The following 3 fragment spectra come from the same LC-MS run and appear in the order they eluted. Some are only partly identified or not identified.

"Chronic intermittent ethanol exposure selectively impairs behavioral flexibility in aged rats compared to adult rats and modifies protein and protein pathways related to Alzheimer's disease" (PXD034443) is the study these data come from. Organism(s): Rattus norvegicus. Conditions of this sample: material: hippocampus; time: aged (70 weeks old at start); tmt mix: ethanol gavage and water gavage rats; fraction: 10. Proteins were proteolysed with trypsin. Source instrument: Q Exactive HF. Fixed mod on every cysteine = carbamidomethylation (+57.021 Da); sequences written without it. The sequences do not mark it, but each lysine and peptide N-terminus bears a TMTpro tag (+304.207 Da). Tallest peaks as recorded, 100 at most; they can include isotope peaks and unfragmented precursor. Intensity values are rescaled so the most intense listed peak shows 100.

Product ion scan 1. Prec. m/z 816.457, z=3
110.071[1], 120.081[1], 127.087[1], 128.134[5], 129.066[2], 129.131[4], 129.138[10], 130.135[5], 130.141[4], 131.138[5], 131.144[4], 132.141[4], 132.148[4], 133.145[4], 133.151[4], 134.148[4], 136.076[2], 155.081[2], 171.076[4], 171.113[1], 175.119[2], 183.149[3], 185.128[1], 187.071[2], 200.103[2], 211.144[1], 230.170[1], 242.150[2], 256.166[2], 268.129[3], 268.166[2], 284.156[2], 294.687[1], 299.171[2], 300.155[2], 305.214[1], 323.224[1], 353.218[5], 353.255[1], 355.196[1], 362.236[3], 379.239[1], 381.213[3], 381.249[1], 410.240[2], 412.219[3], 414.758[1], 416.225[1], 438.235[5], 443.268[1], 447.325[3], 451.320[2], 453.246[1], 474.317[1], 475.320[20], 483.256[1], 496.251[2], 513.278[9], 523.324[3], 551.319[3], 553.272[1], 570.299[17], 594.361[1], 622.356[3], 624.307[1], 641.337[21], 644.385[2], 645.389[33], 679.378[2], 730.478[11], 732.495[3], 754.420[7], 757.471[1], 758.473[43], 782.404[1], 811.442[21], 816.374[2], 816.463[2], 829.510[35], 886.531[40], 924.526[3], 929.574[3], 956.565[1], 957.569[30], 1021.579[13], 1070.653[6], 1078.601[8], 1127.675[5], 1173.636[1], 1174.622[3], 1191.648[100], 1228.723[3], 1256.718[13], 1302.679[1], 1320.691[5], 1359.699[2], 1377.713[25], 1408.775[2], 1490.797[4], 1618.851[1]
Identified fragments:
internal-GP-28 127.087
reporter 128.134
internal-AG 129.066
reporter 129.131
reporter 129.138
reporter 130.135
reporter 130.141
reporter 131.138
reporter 131.144
reporter 132.141
reporter 132.148
reporter 133.145
reporter 133.151
reporter 134.148
internal-GP 155.081
internal-P[+15.9949]G 171.076
internal-GI 171.113
y1 175.119
internal-PL-28 183.149
internal-IA 185.128
internal-GE 187.071
y4-17^2+ 200.103
internal-PL 211.144
internal-GIA 242.150
internal-P[+15.9949]GP 268.129
internal-GPL 268.166
internal-GIAG 299.171
internal-LGE 300.155
tag ion 305.214
internal-P[+15.9949]GIA 355.196
b1 362.236
internal-P[+15.9949]GPL 381.213
internal-PLGI 381.249
internal-P[+15.9949]GIAG 412.219
y4 416.225
internal-P[+15.9949]GPLG 438.235
a2 447.325
b2 475.320
internal-P[+15.9949]GIAGA 483.256
y5-17 496.251
y5 513.278
internal-P[+15.9949]GPLGI 551.319
y6-17 553.272
y6 570.299
y7-17 624.307
y7 641.337
b4 645.389
a5 730.478
y8 754.420
b5 758.473
y9 811.442
prec^3+ 816.463
b6 829.510
b7 886.531
y10 924.526
a8 929.574
b8 957.569
y11 1021.579
b9 1070.653
y12 1078.601
b10 1127.675
y13-17 1174.622
y13 1191.648
a11 1228.723
b11 1256.718
y14-18 1302.679
y14 1320.691
y15-18 1359.699
y15 1377.713
b13-18 1408.775
y16 1490.797
y18 1618.851
First choice: GLP[+15.9949]GIAGALGEP[+15.9949]GPLGIAGPP[+15.9949]GAR (75%)

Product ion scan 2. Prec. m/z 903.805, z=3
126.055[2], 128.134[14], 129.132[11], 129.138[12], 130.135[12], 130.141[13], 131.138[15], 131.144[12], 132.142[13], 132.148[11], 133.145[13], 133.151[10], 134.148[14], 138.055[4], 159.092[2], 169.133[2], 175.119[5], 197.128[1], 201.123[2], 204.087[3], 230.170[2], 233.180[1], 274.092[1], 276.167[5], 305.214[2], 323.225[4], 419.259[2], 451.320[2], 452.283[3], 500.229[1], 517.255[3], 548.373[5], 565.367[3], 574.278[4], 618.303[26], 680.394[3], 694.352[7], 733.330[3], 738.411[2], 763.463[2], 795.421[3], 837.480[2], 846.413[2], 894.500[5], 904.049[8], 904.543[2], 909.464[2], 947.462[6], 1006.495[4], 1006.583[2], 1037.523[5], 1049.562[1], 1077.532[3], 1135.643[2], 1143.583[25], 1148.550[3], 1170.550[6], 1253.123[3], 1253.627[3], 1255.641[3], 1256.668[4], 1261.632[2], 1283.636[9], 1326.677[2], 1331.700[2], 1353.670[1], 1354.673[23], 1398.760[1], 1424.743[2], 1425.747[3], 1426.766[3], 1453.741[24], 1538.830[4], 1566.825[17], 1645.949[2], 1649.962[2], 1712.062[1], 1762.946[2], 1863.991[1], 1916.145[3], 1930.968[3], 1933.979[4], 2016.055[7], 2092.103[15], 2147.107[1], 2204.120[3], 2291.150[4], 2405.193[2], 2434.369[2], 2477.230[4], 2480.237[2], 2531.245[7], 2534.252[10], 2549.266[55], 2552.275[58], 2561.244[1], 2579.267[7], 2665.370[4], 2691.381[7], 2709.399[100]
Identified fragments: nothing assigned
First choice: unidentified

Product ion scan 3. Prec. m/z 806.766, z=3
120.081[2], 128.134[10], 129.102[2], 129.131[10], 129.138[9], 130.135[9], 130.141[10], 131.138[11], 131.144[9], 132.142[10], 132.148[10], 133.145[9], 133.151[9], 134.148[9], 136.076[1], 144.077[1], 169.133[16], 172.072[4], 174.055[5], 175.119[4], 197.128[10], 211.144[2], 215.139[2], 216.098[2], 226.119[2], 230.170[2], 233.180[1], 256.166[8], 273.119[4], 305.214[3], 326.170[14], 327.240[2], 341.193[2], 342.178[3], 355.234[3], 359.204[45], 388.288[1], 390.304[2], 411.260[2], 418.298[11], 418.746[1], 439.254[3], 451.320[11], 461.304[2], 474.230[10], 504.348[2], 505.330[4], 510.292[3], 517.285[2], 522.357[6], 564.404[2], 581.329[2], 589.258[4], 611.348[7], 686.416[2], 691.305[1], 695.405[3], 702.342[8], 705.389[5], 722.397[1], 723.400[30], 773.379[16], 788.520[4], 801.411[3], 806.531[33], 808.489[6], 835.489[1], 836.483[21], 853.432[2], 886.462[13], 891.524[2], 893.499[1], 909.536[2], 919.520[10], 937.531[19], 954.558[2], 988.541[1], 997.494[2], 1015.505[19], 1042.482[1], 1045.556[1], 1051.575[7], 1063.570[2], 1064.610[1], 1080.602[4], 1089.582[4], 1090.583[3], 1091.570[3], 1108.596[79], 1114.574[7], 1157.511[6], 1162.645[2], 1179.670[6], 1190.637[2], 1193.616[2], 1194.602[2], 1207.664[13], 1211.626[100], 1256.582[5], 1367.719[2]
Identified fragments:
reporter 128.134
reporter 129.131
reporter 129.138
reporter 130.135
reporter 130.141
reporter 131.138
reporter 131.144
reporter 132.142
reporter 132.148
reporter 133.145
reporter 133.151
reporter 134.148
internal-NG-28 144.077
internal-VP-28 169.133
internal-NG 172.072
y1 175.119
internal-VP 197.128
internal-LT 215.139
internal-TN 216.098
internal-TNG 273.119
tag ion 305.214
internal-PVE 326.170
y3-18 341.193
y3-17 342.178
y3 359.204
a1 390.304
b1 418.298
internal-PVEI 439.254
y4 474.230
b2 505.330
internal-PVEIA 510.292
y5 589.258
a3 695.405
y6 702.342
b3-18 705.389
b3 723.400
y7 773.379
a4 808.489
b4 836.483
y8 886.462
a5 909.536
b5-18 919.520
b5 937.531
y9-18 997.494
y9 1015.505
b6 1051.575
a7 1080.602
b7-17 1091.570
b7 1108.596
y10 1114.574
a8 1179.670
b8-17 1190.637
y11-18 1193.616
y11-17 1194.602
b8 1207.664
y11 1211.626
y13 1367.719
First choice: ISW[+31.9898]LTNGVPVEIALDDPSR (90%)